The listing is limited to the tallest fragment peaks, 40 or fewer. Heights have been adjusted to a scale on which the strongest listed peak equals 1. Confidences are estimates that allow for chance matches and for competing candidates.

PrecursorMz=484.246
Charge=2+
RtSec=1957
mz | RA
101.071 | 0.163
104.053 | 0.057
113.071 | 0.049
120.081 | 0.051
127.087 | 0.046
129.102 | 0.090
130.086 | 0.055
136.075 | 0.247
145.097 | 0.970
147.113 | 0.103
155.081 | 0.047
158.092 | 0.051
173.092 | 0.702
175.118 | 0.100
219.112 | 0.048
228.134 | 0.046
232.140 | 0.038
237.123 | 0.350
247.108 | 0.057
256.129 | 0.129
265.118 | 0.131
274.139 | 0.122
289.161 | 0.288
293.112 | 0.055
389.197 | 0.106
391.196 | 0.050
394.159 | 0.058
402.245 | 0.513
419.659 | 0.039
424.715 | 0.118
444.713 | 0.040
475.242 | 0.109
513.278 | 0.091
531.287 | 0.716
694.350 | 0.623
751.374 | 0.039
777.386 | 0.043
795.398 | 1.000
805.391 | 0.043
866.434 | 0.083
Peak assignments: 175.118 [y1], 232.140 [y2], 289.161 [y3], 402.245 [y4], 531.287 [y5], 694.350 [y6], 795.398 [y7], 866.434 [y8], 173.092 [b2], 274.139 [b3], 158.092 [y1-NH3], 513.278 [y5-H2O], 777.386 [y7-H2O], 389.197 [y7-H2O^2+], 424.715 [y8-H2O^2+], 155.081 [b2-H2O], 256.129 [b3-H2O], 145.097 [a2], 475.242 [precursor-H2O^2+], 228.134 [internal-LGG], 237.123 [internal-TY-CO], 247.108 [internal-TY-H2O], 265.118 [internal-TY], 293.112 [internal-YE], 394.159 [internal-TYE], 136.075 [imm(Y)]
Candidate: TATYELGGR - near certain
Elemental formula: C41H66N12O15
Cleavages seen: 8 of 8
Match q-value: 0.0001
Precursor neutral mass: 966.477 Da
Residues the ladder does not order: none

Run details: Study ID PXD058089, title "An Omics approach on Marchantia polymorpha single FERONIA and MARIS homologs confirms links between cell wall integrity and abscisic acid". Material from Marchantia polymorpha was analysed. Sample conditions: run type: fraction series; material: thallus with rhizoids; pooled conditions: Tak-1, Tak-2, Mpfer-1, Mpmri-1; extract: strong cation exchange fractionation; fraction: SCX fraction 6. Protein digestion was performed with trypsin. Instrument: Q Exactive Plus (fragmentation by HCD).